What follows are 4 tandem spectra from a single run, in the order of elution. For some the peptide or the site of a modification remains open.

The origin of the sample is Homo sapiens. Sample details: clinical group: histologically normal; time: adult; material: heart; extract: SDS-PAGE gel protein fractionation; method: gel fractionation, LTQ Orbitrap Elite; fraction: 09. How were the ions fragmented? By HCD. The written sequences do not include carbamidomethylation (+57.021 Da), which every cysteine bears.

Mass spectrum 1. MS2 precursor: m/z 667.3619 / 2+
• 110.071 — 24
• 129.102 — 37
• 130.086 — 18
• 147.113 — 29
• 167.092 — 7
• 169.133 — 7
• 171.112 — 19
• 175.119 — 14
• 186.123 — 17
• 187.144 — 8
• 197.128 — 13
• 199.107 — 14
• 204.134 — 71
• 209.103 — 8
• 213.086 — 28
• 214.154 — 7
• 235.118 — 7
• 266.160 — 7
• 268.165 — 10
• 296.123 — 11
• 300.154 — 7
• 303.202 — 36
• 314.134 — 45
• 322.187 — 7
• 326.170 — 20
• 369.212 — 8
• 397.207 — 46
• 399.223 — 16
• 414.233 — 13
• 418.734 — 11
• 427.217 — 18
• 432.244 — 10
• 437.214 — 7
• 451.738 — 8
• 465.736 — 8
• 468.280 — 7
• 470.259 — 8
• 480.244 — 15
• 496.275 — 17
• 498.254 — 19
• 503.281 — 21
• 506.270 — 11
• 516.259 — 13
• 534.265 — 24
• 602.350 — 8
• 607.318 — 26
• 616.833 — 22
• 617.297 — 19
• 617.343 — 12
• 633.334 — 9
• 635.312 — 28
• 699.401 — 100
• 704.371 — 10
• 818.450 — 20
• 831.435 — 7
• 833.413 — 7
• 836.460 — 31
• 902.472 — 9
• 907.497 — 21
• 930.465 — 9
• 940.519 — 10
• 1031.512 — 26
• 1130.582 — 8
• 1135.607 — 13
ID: TPDLAHPVAEVGK (prob. 99%)
Elemental formula: C59H96N16O19
Precursor mass error: +4.1 ppm
From protein: Aconitate hydratase, mitochondrial (ACO2, Q99798)
Precursor neutral mass: 1332.709 Da
Assigned peaks: 110.071 Imm-H, 129.102 y(1)-H2O, 130.086 y(1)-NH3, 147.113 y(1), 169.133 int(PV-CO), 171.112 a(2), 186.123 y(2)-H2O, 197.128 int(PV), 199.107 b(2), 204.134 y(2), 209.103 int(AH), 213.086 int(PD), 235.118 int(HP), 268.165 int(PVA), 296.123 b(3)-H2O, 300.154 int(DLA), 303.202 y(3), 314.134 b(3), 322.187 int(LAH), 326.170 int(PDL), 397.207 int(PDLA), 399.223 a(4), 414.233 y(4)-H2O, 418.734 y(8)^2, 427.217 b(4), 432.244 y(4), 437.214 int(DLAH), 451.738 b(9)^2, 470.259 a(5), 480.244 b(5)-H2O, 496.275 int(PVAEV), 498.254 b(5), 503.281 y(5), 516.259 b(10)^2, 534.265 int(PDLAH), 602.350 y(6), 607.318 a(6), 616.833 y(12)^2, 617.297 b(6)-H2O, 635.312 b(6), 699.401 y(7), 818.450 y(8)-H2O, 831.435 b(8), 836.460 y(8), 902.472 b(9), 907.497 y(9), 1031.512 b(10), 1130.582 b(11), 1135.607 y(11)

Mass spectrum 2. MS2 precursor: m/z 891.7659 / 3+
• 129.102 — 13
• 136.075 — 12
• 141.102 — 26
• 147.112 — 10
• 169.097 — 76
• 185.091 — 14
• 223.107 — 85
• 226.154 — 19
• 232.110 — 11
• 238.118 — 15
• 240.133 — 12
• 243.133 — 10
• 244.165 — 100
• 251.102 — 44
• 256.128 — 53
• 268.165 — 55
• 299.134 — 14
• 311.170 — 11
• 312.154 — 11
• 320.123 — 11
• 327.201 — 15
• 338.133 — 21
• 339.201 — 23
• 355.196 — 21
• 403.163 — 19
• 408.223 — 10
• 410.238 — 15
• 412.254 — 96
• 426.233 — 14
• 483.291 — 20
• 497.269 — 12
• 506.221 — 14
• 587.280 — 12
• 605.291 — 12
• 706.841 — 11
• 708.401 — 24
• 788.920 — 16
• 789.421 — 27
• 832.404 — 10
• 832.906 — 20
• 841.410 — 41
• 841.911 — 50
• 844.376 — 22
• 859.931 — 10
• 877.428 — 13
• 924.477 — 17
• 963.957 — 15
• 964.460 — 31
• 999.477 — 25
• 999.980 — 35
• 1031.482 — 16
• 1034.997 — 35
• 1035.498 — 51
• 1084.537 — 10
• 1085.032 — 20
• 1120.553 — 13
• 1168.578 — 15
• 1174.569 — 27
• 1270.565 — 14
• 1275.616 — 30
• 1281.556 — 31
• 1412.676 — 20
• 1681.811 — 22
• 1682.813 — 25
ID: SYSPAVAASSAPATHTSYSEGPAAPAPK (prob. 99%)
Elemental formula: C117H177N31O41
Precursor mass error: +1.5 ppm
From protein: LIM domain-binding protein 3 (LDB3, O75112)
Precursor neutral mass: 2672.276 Da
Assigned peaks: 129.102 y(1)-H2O, 136.075 Imm-Y, 141.102 int(PA-CO), 147.112 y(1), 169.097 int(PA), 185.091 int(SP), 223.107 a(2), 226.154 y(2)-H2O, 238.118 int(SPA-H2O), 240.133 int(APA), 244.165 y(2), 251.102 b(2), 256.128 int(SPA), 268.165 int(PAV), 311.170 int(AAPA), 320.123 b(3)-H2O, 338.133 b(3), 339.201 int(PAVA), 355.196 int(SPAV), 408.223 int(PAAPA), 410.238 int(PAVAA), 412.254 y(4), 483.291 y(5), 497.269 int(PAVAAS), 506.221 b(5), 587.280 b(6)-H2O, 605.291 b(6), 706.841 y(14)^2, 708.401 y(8), 832.404 y(17)-H2O^2, 832.906 y(17)-H2O^2 iso1, 841.410 y(17)^2, 841.911 y(17)^2 iso1, 924.477 y(10), 963.957 y(20)^2, 964.460 y(20)^2 iso1, 999.477 y(21)^2, 999.980 y(21)^2 iso1, 1034.997 y(22)^2, 1035.498 y(22)^2 iso1, 1084.537 y(23)^2, 1085.032 y(23)^2 iso1, 1168.578 y(25)^2, 1174.569 y(12), 1275.616 y(13), 1412.676 y(14), 1681.811 y(17), 1682.813 y(17) iso1

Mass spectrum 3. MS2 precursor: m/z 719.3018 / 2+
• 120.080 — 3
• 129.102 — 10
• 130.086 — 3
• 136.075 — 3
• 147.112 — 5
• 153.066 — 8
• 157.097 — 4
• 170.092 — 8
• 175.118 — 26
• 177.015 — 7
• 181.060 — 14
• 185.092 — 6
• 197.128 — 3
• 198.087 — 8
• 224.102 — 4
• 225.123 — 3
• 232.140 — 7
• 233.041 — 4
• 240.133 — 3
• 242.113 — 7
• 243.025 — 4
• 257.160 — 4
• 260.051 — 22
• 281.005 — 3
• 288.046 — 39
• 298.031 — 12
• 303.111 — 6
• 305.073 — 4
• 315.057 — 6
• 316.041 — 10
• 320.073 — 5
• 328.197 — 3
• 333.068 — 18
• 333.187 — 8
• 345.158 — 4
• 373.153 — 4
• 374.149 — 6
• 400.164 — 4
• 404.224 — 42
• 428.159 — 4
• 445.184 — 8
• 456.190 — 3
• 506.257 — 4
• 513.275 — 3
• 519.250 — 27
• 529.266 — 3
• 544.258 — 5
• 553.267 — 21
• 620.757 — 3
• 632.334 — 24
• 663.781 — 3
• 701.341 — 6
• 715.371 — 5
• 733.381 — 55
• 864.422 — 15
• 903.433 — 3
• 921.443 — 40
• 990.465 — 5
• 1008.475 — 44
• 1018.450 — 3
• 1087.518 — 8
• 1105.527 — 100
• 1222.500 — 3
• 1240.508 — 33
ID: [Carbamyl]-Q[Deamidated]CPSGMTLDATGR (prob. 80%); or [Carbamyl]-QCPSGMTLDATGR picked at isotope +1 (prob. 10%)
The 1 Da shift has two readings: isotope or deamidation.
From protein: Fibrillin-1 (FBN1, P35555)
Precursor neutral mass: 1436.589 Da
Assigned peaks, assuming the first: 157.097 int(PS-CO), 175.118 y(1), 185.092 int(PS), 224.102 int(PSG-H2O), 232.140 y(2), 242.113 int(PSG), 333.187 y(3), 373.153 int(PSGM), 404.224 y(4), 519.250 y(5), 544.258 y(11)-H2O^2, 553.267 y(11)^2, 632.334 y(6), 715.371 y(7)-H2O, 733.381 y(7), 864.422 y(8), 903.433 y(9)-H2O, 921.443 y(9), 990.465 y(10)-H2O, 1008.475 y(10), 1087.518 y(11)-H2O, 1105.527 y(11)

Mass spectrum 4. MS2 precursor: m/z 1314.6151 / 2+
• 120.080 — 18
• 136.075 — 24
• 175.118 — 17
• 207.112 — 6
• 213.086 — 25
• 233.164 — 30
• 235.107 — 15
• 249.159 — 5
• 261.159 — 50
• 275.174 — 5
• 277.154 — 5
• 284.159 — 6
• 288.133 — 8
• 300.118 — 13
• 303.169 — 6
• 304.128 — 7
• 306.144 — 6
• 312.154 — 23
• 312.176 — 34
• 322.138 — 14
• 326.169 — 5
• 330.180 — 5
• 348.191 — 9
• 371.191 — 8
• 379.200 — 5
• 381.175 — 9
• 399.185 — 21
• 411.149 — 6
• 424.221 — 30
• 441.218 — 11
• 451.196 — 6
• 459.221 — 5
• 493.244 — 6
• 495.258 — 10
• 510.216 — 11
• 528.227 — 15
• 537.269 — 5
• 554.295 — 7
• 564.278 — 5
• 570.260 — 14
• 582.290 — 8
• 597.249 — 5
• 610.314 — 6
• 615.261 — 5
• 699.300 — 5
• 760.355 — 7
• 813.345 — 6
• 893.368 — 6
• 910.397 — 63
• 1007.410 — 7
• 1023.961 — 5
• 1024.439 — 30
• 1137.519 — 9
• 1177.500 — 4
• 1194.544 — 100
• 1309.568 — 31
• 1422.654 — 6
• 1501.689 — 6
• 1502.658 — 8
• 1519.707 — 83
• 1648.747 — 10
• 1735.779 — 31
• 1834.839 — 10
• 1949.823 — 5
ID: FLYASPDVSEPIDGLNPNEEEHR (prob. 99%)
Elemental formula: C115H170N30O41
Precursor mass error: +0.6 ppm
From protein: Platelet glycoprotein 4 (CD36, P16671)
Precursor neutral mass: 2627.216 Da
Assigned peaks: 120.080 Imm-F, 136.075 Imm-Y, 175.118 y(1), 207.112 int(YA-CO), 213.086 int(PD), 233.164 a(2), 235.107 int(YA), 249.159 int(LY-CO), 261.159 b(2), 277.154 int(LY), 300.118 int(SPD), 304.128 int(YAS-H2O), 312.154 int(PDV), 312.176 y(2), 322.138 int(YAS), 326.169 int(PID), 348.191 int(LYA), 399.185 int(SPDV), 424.221 b(3), 441.218 y(3), 495.258 b(4), 528.227 int(PDVSE), 554.295 a(5), 564.278 b(5)-H2O, 570.260 y(4), 582.290 b(5), 610.314 int(PIDGLN), 699.300 y(5), 760.355 y(13)^2, 813.345 y(6), 893.368 y(7)-NH3, 910.397 y(7), 1007.410 y(8)-NH3, 1023.961 y(18)^2, 1024.439 y(8), 1137.519 y(9), 1194.544 y(10), 1309.568 y(11), 1422.654 y(12), 1501.689 y(13)-H2O, 1519.707 y(13), 1648.747 y(14), 1735.779 y(15), 1834.839 y(16)